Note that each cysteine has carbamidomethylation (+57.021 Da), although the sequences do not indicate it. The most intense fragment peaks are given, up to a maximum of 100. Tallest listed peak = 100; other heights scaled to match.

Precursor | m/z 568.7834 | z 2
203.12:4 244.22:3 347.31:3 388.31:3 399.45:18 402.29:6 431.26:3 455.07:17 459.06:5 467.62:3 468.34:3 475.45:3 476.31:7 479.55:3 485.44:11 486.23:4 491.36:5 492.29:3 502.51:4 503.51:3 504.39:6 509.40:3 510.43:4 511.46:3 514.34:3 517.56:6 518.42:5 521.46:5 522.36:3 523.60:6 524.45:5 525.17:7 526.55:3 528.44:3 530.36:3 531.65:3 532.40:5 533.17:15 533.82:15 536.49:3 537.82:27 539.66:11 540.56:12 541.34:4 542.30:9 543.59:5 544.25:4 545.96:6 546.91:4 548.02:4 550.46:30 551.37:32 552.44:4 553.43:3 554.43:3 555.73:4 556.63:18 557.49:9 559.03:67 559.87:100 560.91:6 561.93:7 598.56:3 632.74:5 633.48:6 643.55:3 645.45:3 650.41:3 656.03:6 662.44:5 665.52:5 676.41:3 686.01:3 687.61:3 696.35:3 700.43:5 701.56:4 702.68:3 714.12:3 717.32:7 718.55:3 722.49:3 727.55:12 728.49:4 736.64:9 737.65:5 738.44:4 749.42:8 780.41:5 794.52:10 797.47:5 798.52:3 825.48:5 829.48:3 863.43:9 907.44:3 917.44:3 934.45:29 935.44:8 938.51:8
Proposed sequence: TTANSWETVK (99%)
Elemental formula: C49H77N13O18
Backbone bonds with an ion: 6 of 9
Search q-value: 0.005
Annotated peaks: 203.12 (b2) | 347.31 (y3) | 388.31 (b4) | 476.31 (y4) | 559.87 (precursor-H2O++) | 662.44 (y5) | 749.42 (y6) | 863.43 (y7) | 934.45 (y8) | 935.44 (y8 iso1)

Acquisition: The sample originates from Magallana gigas. The sample: material: gill mitochondria; extract: phosphoprotein-enriched mitochondrial proteins. Protein digestion was performed with trypsin. These are CID spectra. Fragment masses are of low resolution, good to about 0.5 m/z.